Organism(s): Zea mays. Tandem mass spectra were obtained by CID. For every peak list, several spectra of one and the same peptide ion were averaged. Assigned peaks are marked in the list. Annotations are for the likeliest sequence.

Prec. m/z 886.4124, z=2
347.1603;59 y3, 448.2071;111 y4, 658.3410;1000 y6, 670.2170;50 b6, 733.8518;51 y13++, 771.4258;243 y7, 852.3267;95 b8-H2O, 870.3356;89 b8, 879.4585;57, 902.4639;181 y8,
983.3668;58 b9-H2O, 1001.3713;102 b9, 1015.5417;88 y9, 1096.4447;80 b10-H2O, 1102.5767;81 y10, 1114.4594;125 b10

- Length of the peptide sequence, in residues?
  16 residues long.

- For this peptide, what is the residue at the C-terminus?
  The residue is arginine (R).

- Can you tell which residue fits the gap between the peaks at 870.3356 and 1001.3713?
  Observed 131.0357, residue mass 131.0405, matched to methionine (M).

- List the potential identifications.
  {"SSMFGC(cam)SLMIPITN(deam)GR": 0.99}

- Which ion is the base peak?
  The ion observed at m/z 658.3410 is y6. It represents the last 6 residues (PITNGR), charge 1+.

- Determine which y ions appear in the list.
  y3, y4, y6, y7, y8, y9, y10 and y13.